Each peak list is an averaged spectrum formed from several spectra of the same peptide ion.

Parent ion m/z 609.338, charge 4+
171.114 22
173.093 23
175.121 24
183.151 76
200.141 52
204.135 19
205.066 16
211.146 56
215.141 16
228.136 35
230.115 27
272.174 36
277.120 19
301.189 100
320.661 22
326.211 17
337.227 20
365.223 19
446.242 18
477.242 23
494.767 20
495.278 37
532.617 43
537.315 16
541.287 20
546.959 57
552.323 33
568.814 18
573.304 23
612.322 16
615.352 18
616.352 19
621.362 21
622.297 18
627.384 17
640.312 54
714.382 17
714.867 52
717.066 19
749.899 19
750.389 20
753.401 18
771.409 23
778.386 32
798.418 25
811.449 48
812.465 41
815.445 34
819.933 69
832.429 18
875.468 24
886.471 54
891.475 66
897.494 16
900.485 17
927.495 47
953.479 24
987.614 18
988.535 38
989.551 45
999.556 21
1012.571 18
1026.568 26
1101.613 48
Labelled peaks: 175.121 y1 | 272.174 y2 | 627.384 y5 | 812.465 y7 | 927.495 y8 | 1026.568 y9 | 811.449 y15^2+ | 717.066 y20^3+ | 173.093 b2
Top hit: ATIGDQVKPGDVVKVN[Deamidated]GQLIEPR
Conf.: 0.90
Monoisotopic mass: 2433.3227 Da
Explained intensity: 14%
Bond coverage: 9 of 22
Order not fixed by the main ion series: A1-T2, G4-K8, P9-K14, G17-Q18, L19-E21

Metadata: The material is from Escherichia coli. The fragments were produced by HCD.